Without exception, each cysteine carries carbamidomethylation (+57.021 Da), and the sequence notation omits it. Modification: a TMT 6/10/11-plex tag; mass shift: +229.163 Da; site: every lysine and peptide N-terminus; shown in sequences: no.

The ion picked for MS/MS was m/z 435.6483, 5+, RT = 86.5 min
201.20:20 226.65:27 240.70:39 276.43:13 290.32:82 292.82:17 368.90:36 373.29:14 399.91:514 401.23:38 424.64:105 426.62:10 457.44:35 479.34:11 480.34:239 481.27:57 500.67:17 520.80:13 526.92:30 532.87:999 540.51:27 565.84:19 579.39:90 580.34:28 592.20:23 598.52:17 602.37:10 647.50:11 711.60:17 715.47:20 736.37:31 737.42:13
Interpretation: LHVPEKFEPTHPER (prob. 90%)
PTMs: only the fixed ones
Chemical formula: C94[13C]8H158N24[15N]2O26
Calculated monoisotopic mass: 2173.2050 Da
Precursor error: +0.1 ppm
Intensity explained: 69%
Bonds covered: 5 of 13
Source protein: Sodium bicarbonate cotransporter 3 (SLC4A7, Q9Y6M7)
Precursor neutral mass: 2173.205 Da
Order taken from the database: L1-H2, P4-E5, K6-E8, P9-H11, P12-R14
Peaks accounted for:
201.20 20 ?
226.65 27 ?
240.70 39 b2++
276.43 13 ?
290.32 82 b3++
292.82 17 ?
368.90 36 y6++
373.29 14 ?
399.91 514 ?
401.23 38 y3
424.64 105 y7-H2O++ or y7-NH3++
426.62 10 ?
457.44 35 y9+++
479.34 11 ?
480.34 239 b2
481.27 57 b2 M+1
500.67 17 ?
520.80 13 ?
526.92 30 ?
532.87 999 y11+++
540.51 27 ?
565.84 19 ?
579.39 90 b3
580.34 28 b3 M+1
592.20 23 b11+++
598.52 17 ?
602.37 10 ?
647.50 11 ?
711.60 17 ?
715.47 20 ?
736.37 31 y6
737.42 13 y6 M+1

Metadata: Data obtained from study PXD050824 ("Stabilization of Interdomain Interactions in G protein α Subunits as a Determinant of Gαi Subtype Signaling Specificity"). The sample is from Homo sapiens. The digesting enzyme was trypsin. The spectra come from Orbitrap Fusion, and fragmentation was by CID. Fragments were measured at unit resolution, so match them within 0.5 m/z.